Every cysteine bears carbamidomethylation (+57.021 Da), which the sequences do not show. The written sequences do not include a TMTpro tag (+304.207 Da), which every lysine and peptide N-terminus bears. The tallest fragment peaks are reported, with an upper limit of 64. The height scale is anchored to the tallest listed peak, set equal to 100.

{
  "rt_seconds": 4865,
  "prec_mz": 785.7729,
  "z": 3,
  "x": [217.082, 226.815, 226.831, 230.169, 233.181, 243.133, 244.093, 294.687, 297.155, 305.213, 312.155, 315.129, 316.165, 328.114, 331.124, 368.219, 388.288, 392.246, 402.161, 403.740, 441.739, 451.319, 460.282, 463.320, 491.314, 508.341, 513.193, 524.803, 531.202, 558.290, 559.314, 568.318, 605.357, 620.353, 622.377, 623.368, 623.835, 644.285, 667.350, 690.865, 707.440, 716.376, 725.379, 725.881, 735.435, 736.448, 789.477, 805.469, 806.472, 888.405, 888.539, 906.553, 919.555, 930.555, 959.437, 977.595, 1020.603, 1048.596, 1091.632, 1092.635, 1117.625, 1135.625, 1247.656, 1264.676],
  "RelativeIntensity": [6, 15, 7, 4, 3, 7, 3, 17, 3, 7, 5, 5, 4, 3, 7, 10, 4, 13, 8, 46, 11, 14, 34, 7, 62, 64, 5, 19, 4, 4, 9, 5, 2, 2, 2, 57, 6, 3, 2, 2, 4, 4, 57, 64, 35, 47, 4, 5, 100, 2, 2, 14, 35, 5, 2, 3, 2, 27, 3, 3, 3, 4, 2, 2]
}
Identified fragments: [(451.319, "y1"), (508.341, "y2"), (623.368, "y3"), (736.448, "y4"), (906.553, "y6"), (977.595, "y7"), (1091.632, "y8"), (392.246, "b1"), (491.314, "b2"), (735.435, "b4"), (806.472, "b5"), (919.555, "b6"), (1048.596, "b7"), (1135.625, "b8"), (1264.676, "b9"), (605.357, "y3-H2O"), (1117.625, "b8-H2O"), (463.320, "a2"), (707.440, "a4"), (1020.603, "a7"), (217.082, "ES internal"), (243.133, "LE internal"), (244.093, "EN internal"), (315.129, "ENA internal"), (316.165, "PFA internal"), (331.124, "SEN internal"), (402.161, "SENA internal"), (558.290, "PFALE internal"), (305.213, "tag ion"), (1092.635, "y8 13C")]
Sequence: SVPFALESENAVALN[+0.9840]GK
How sure: secure, 99%
Precursor error: -0.4 ppm | Bond coverage: 14 of 16 | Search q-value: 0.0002 | Protein: Cell wall surface anchor family protein (Bd2872, Q6MJA9) | Residues: 161-177 | Species: Bdellovibrio bacteriovorus | Order taken from the database: P3-F4, V12-A13

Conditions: The sample was digested using trypsin. The data come from Orbitrap Fusion Lumos.